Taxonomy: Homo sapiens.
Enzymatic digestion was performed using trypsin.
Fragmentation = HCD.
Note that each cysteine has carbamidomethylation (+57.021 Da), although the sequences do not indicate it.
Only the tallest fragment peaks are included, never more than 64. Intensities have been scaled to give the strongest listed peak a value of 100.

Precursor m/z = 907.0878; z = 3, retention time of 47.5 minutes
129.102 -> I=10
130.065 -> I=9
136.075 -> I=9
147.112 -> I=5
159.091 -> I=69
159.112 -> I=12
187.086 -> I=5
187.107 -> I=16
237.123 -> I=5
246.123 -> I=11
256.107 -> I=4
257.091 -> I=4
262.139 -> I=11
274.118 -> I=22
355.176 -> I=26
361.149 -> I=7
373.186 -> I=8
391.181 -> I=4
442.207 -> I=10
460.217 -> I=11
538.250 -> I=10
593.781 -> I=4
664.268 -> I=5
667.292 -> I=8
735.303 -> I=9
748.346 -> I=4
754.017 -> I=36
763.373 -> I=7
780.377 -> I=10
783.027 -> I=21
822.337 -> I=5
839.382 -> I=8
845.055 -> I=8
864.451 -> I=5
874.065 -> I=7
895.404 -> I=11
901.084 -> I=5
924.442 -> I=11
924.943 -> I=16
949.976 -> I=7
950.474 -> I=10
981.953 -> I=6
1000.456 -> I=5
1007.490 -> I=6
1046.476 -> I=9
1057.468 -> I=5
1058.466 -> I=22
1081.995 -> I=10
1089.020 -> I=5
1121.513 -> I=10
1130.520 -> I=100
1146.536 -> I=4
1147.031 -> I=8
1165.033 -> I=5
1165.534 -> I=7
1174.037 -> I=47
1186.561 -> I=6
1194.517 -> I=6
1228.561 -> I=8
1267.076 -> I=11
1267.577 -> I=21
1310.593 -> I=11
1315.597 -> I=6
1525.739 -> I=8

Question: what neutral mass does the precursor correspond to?
With 1.00728 as the proton mass, (m/z − 1.00728) × 3 = 2718.242 Da.

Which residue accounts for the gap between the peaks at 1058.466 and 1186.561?
A difference of 128.095 is observed; it matches lysine (K), residue mass 128.095.

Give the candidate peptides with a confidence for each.
1. VSWSPAEDHNAPIEKYDIEFEDK (0.99)

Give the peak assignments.
mz,ion
129.102,y1-H2O+
136.075,immonium Y
147.112,y1+
159.091,immonium W
159.112,a2+
187.107,b2+
246.123,int. SW-CO
256.107,int. SW-H2O
262.139,y2+
274.118,int. SW
355.176,b3-H2O+
361.149,int. SWS
373.186,b3+
391.181,y3+
442.207,b4-H2O+
460.217,b4+
538.250,y4+
593.781,y9++
664.268,int. PAEDHN
667.292,y5+
763.373,y12++
780.377,y6+
783.027,y20+++
845.055,y21+++
874.065,y22+++
895.404,y7+
901.084,p-H2O+++
924.442,y15++
924.943,y15++ isotope
981.953,y16++
1046.476,y17++
1058.466,y8+
1081.995,y18++
1121.513,y19-H2O++
1130.520,y19++
1165.033,b20++
1165.534,b20++ isotope
1174.037,y20++
1186.561,y9+
1194.517,b11+
1267.076,y21++
1267.577,y21++ isotope
1310.593,y22++
1315.597,y10+
1525.739,y12+